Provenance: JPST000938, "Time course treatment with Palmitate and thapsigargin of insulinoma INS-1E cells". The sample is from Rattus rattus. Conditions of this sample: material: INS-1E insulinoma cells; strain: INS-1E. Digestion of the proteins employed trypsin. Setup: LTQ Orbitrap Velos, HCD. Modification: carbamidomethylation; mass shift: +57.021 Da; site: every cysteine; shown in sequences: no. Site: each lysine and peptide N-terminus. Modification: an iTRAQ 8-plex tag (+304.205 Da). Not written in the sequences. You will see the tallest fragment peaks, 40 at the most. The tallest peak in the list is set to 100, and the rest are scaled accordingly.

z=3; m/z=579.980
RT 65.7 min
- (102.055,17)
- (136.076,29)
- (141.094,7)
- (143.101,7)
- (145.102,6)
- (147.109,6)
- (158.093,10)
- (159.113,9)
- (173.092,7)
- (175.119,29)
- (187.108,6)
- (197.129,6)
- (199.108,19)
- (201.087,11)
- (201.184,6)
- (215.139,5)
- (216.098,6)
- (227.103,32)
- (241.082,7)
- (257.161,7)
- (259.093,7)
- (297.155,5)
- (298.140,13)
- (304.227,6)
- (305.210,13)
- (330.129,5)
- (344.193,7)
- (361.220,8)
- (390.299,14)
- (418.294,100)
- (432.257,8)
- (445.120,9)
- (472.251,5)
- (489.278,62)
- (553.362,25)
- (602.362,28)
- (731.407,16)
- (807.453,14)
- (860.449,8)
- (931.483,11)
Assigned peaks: y_1 (175.119) | y_3 (361.220) | y_4 (432.257) | y_5 (489.278) | y_6 (602.362) | y_7 (731.407) | y_8 (860.449) | y_9 (931.483) | b_1 (418.294) | b_4 (807.453) | y_1-17 (158.093) | y_2-17 (257.161) | y_3-17 (344.193) | y_5-17 (472.251) | a_1 (390.299) | a_2 (553.362) | int(SV-28) (159.113) | int(EA-28) (173.092) | int(SV) (187.108) | int(PE-28) (199.108) | int(EA) (201.087) | int(GAS) (216.098) | int(PE) (227.103) | int(EE-18) (241.082) | int(EE) (259.093) | int(PEA) (298.140) | int(EAE) (330.129) | imm E (102.055) | imm Y (136.076) | whole tag (305.210)
Candidate peptides:
* LYPEAEEIGASVR (near certain, 99%)
Elemental formula: C70[13C]7H124N19[15N]O25; Matched intensity: 89%; Backbone bonds with an ion: 9 of 12; Source protein: RUN and FYVE domain containing 2 (Rufy2, A0A0G2K4D6); Residues: 212-224; Precursor neutral mass: 1736.918 Da; Order not fixed by the main ion series: Y2-E4, S11-V12